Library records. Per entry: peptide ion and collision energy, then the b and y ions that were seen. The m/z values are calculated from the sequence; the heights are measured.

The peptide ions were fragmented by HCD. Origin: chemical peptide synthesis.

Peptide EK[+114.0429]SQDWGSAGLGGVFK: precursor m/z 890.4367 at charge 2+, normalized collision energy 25
(147.11, 12) [y1]  (294.18, 28) [y2]  (372.19, 46) [b2]
(393.25, 5) [y3]  (450.27, 11) [y4]  (459.22, 16) [b3]
(507.29, 35) [y5]  (552.24, 5) [b9++]  (587.28, 5) [b4]
(620.38, 7) [y6]  (677.40, 35) [y7]  (702.31, 13) [b5]
(748.44, 27) [y8]  (825.92, 21) [y15++]  (835.47, 22) [y9]
(888.38, 19) [b6]  (892.49, 100) [y10]  (1078.57, 75) [y11]
(1103.48, 8) [b9]  (1193.59, 53) [y12]  (1273.58, 8) [b11]
(1321.65, 27) [y13]  (1408.69, 84) [y14]

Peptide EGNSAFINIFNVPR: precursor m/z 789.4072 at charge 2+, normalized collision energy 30
(175.12, 7) [y1]  (187.07, 7) [b2]  (272.17, 52) [y2]
(301.11, 13) [b3]  (371.24, 11) [y3]  (388.15, 5) [b4]
(459.18, 7) [b5]  (485.28, 20) [y4]  (606.25, 7) [b6]
(632.35, 53) [y5]  (719.34, 7) [b7]  (745.44, 22) [y6]
(833.38, 5) [b8]  (859.48, 100) [y7]  (972.56, 81) [y8]
(1119.63, 87) [y9]  (1190.67, 29) [y10]  (1277.70, 13) [y11]

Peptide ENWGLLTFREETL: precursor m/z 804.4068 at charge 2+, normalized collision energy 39
(132.10, 12) [y1]  (233.15, 23) [y2]  (244.09, 50) [b2]
(430.17, 6) [b3]  (487.19, 11) [b4]  (600.28, 5) [b5]
(647.34, 24) [y5]  (713.36, 2) [b6]  (794.40, 42) [y6]
(895.45, 100) [y7]  (1008.54, 100) [y8]  (1117.58, 2) [b9]
(1121.62, 30) [y9]  (1178.64, 80) [y10]  (1246.62, 1) [b10]
(1364.72, 17) [y11]  (1375.66, 3) [b11]

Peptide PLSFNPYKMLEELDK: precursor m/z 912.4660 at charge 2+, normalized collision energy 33
(147.11, 32) [y1]  (211.14, 47) [b2]  (262.14, 33) [y2]
(298.18, 44) [b3]  (375.22, 28) [y3]  (445.24, 6) [b4]
(503.27, 5) [y8++]  (504.27, 20) [y4]  (559.29, 33) [b5]
(633.31, 31) [y5]  (656.34, 6) [b6]  (690.35, 8) [y11++]
(725.36, 10) [b12++]  (746.39, 18) [y6]  (763.88, 11) [y12++]
(807.40, 40) [y13++]  (839.41, 7) [b14++]  (863.94, 14) [y14++]
(877.43, 35) [y7]  (947.50, 9) [b8]  (1005.53, 32) [y8]
(1078.54, 8) [b9]  (1168.59, 14) [y9]  (1191.62, 9) [b10]
(1265.64, 100) [y10]  (1320.67, 9) [b11]  (1379.69, 27) [y11]
(1449.71, 10) [b12]  (1526.76, 11) [y12]  (1562.79, 8) [b13]
(1613.79, 24) [y13]